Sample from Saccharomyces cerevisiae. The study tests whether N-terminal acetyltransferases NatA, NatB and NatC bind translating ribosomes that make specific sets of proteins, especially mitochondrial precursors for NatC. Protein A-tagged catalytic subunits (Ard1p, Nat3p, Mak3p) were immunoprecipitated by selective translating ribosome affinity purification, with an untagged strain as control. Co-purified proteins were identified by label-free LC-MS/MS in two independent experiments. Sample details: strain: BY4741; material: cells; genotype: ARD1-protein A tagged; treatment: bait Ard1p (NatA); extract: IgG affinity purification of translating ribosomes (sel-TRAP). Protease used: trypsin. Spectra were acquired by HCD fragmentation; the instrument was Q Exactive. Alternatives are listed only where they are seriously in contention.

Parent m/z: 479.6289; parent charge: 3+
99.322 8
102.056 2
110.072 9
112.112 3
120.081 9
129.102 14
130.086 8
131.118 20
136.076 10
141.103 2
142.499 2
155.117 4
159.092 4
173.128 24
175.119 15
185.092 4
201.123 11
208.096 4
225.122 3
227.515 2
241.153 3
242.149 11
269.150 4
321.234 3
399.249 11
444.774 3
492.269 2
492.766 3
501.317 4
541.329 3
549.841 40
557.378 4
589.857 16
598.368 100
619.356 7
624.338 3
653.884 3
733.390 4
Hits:
1) IQPPLLRPLAYR, 99%
Modifications: none; Chemical formula: C68H113N19O15; Explained intensity: 59%
Identified fragments:
175.12 → y1
619.36 → y5
444.77 → y7++
501.32 → y8++
549.84 → y9++
598.37 → y10++
399.25 → y10+++
242.15 → b2
541.33 → y9-NH3++
589.86 → y10-NH3++
653.88 → y11-NH3++
225.12 → b2-NH3
136.08 → immonium Y